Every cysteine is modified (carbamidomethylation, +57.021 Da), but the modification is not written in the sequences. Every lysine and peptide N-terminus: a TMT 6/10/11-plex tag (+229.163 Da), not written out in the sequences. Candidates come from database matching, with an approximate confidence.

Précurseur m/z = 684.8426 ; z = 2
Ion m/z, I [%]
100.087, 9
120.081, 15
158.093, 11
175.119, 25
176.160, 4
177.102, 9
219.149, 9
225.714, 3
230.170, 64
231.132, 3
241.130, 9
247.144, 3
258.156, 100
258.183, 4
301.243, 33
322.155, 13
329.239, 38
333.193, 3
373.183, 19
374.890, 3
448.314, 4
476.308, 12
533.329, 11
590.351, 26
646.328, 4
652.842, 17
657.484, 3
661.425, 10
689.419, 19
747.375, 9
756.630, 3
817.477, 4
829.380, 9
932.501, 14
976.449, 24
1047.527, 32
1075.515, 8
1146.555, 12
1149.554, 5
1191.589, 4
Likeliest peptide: VFGGVQDDM[Oxidation]R (confidence 0.99)
Mods: oxidation on M9
Formula: C55[13C]4H94N15[15N]O19S
Theoretical neutral mass: 1367.6706 Da
Precursor error: +0.0 ppm
Cleavages seen: 9 of 9
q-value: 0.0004
Species: Homo sapiens
Ion assignments:
175.119: y(1) +R
322.155: y(2) +M[Oxidation]
329.239: b(1) +V
476.308: b(2) +F
533.329: b(3) +G
590.351: b(4) +G
689.419: b(5) +V
817.477: b(6) +Q
932.501: b(7) +D
1047.527: b(8) +D
158.093: y(1)-NH3
258.156: y(2)-CH4SO
373.183: y(3)-CH4SO
829.380: y(8)-CH4SO
976.449: y(9)-CH4SO
301.243: a(1)
448.314: a(2)
661.425: a(5)
652.842: precursor-CH4SO^2+
120.081: immonium F
230.170: cleaved tag

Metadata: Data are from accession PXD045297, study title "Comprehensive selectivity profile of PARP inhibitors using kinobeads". The specimen is from Homo sapiens. Kinobeads competition pull-down with PARP inhibitors (olaparib, talazoparib, niraparib) in a lysate mix of human cell lines and placenta, in a 9-point dose-response with TMT quantification. The aim is to find kinase off-targets of each inhibitor. Recorded for this sample: material: lysate mix of HEK293, K-562, HepG2 cells and placenta; method: kinobeads pull-down, TMT labelled. Peptides were generated by digestion with trypsin.